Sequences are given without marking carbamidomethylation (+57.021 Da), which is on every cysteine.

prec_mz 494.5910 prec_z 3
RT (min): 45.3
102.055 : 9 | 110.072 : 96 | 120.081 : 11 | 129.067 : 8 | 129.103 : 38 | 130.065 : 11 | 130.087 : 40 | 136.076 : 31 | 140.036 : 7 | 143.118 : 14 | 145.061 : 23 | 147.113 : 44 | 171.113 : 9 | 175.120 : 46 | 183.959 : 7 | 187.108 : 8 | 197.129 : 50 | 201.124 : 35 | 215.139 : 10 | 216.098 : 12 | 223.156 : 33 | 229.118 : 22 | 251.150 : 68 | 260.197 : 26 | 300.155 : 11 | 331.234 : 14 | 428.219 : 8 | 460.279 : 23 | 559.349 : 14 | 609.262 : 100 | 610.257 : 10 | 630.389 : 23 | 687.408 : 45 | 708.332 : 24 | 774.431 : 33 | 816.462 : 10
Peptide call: HLADGDVSGAVEALK
Probability correct: 99%
Molecular formula: C63H104N18O23
Calculated mass: 1480.7522 Da
Bond coverage: 10 of 14
Observed mass: 1480.751 Da
Matched peaks: imm E at 102.06, imm H at 110.07, int. GA at 129.07, y1-H2O at 129.10, y1-NH3 at 130.09, int. AV-CO at 143.12, int. SG at 145.06, y1 at 147.11, int. AV at 171.11, int. VS at 187.11, int. VE-CO at 201.12, int. SGA at 216.10, a2 at 223.16, int. VE at 229.12, b2 at 251.15, y2 at 260.20, int. LAD at 300.16, y3 at 331.23, y4 at 460.28, y5 at 559.35, b6 at 609.26, y6 at 630.39, y7 at 687.41, b7 at 708.33, y8 at 774.43

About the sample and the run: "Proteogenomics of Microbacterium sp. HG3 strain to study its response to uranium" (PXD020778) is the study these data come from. Organism of origin: Microbacterium sp. The sample: strain: HG3. Digested with trypsin. The instrument in this experiment was Q Exactive HF.